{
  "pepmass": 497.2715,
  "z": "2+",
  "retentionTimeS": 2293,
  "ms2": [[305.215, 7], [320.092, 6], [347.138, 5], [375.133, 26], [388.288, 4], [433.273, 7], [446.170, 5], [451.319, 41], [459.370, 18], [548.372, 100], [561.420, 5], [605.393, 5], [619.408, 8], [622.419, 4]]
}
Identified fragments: whole tag at 305.215 | b_5 at 446.170 | y_1 at 451.319 | y_2 at 548.372 | y_3 at 605.393
Match: (+42.01)-M(+15.99)AGAGPK(+304.21)
Est. probability: 98%
Next best: nothing close
Molecular formula: C36[13C]7H73N9[15N]2O13S
Calculated monoisotopic mass: 992.5286 Da
Error: -0.1 ppm
Explained intensity: 65%
Bonds covered: 3 of 6
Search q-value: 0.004
Order not fixed by the main ion series: M1-A4

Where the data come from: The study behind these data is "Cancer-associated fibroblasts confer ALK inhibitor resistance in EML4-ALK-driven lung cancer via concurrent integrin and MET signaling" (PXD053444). The sample material stems from Homo sapiens. Experimental condition: run type: fraction series; extract: whole proteome (no phospho-enrichment); tmt channels: vehicle (DMSO) or ALK inhibitor (AL1), monoculture or coculture with fibroblasts, 4 replicates each; fraction: 03. enzyme=trypsin. Spectra from Q Exactive.